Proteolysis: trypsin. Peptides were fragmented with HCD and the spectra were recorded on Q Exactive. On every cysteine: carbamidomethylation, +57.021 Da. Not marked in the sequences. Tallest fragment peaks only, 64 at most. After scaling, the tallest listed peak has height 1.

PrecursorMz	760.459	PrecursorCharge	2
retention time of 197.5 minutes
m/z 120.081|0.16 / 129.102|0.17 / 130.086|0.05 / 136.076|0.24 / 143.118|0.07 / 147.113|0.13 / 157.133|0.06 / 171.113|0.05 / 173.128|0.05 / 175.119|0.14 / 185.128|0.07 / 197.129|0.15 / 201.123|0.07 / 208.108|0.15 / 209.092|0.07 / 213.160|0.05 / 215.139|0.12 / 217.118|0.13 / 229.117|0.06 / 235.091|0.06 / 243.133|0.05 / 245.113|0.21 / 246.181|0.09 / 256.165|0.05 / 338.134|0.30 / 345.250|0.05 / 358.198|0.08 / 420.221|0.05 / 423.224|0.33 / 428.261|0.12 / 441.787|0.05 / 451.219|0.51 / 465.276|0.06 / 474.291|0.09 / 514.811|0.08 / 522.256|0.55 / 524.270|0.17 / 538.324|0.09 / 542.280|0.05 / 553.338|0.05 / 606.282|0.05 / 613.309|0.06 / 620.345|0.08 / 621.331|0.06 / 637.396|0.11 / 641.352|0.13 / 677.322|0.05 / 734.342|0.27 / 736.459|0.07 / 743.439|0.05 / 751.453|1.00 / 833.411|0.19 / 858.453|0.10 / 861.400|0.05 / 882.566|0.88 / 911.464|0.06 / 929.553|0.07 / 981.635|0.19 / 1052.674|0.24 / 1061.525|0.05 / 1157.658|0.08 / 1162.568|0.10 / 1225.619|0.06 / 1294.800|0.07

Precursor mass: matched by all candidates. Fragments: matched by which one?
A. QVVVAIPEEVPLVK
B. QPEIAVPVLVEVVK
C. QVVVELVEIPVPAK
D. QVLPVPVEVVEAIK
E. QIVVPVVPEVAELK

B

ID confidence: firm, 99%
Fragment annotation: y(1)-H2O+ (129.102) | y(1)-NH3+ (130.086) | internal-AV-CO (143.118) | y(1)+ (147.113) | internal-IA-CO (157.133) | internal-AV (171.113) | internal-IA (185.128) | internal-VP (197.129) | internal-VE-CO (201.123) | b(2)-H2O+ (208.108) | b(2)-NH3+ (209.092) | internal-VL (213.160) | internal-EI-CO (215.139) | internal-VE (229.117) | internal-EI (243.133) | y(2)+ (246.181) | b(3)-NH3+ (338.134) | y(3)+ (345.250) | y(8)++ (441.787) | b(4)-NH3+ (451.219) | y(4)+ (474.291) | b(5)-NH3+ (522.256) | internal-PVLVE (538.324) | b(6)-H2O+ (620.345) | b(6)-NH3+ (621.331) | internal-PVLVEV (637.396) | prec-H2O++ (751.453) | y(8)+ (882.566) | b(9)-H2O+ (929.553) | y(9)+ (981.635) | y(10)+ (1052.674) | b(11)-H2O+ (1157.658) | y(12)+ (1294.800)